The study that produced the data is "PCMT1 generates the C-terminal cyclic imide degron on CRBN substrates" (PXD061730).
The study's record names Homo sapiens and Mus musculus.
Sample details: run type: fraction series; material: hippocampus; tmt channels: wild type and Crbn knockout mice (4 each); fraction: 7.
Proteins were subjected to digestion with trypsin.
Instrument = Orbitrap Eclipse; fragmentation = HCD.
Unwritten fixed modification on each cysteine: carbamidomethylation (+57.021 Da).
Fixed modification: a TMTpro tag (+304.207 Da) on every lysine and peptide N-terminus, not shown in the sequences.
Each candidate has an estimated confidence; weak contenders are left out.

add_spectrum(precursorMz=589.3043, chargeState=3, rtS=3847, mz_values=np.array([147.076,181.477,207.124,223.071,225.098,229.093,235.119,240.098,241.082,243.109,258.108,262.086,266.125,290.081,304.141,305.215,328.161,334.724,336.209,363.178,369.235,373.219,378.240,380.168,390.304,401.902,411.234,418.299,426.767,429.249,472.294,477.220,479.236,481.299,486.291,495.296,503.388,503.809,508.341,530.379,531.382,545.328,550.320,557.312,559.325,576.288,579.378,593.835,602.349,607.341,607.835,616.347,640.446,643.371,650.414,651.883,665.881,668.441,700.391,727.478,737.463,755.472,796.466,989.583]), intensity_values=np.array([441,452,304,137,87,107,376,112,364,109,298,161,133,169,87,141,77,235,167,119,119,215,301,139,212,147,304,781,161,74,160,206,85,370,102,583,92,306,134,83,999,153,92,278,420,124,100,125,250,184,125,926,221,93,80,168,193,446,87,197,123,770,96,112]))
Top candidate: LLHSPHQNVCEQ [confident, 99%]
Mods: only the fixed ones; Elemental formula: C69[13C]7H121N21[15N]2O23S; Calculated monoisotopic mass: 1764.8902 Da; Intensity explained: 69%; Bond coverage: 10 of 11; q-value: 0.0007; Precursor neutral mass: 1764.891 Da; Termini: one end was not made by the enzyme
Peak assignments: 531.38 (b2); 616.35 (b8^2); 418.30 (b1); 755.47 (b4); 495.30 (b6^2); 668.44 (b3); 147.08 (y1); 559.33 (b7^2); 235.12 (int PH); 207.12 (int PH-CO); 378.24 (b4^2); 258.11 (y2-H2O); 334.72 (b3^2); 640.45 (a3); 390.30 (a1); 477.22 (int PHQN); 727.48 (a4); 665.88 (b9^2); 607.34 (b8-H2O^2); 290.08 (int CE); 262.09 (int CE-CO); 426.77 (b5^2); 305.22 (intact tag); 380.17 (int HQN); 266.13 (int HQ); 607.84 (b8-NH3^2); 576.29 (int PHQNV); 737.46 (b4-H2O); 363.18 (int PHQ); 369.24 (b4-H2O^2); 989.58 (b6); 243.11 (int QN); 486.29 (b6-H2O^2); 550.32 (b7-H2O^2); 503.39 (a2); 225.10 (int HS); 479.24 (int HQNV)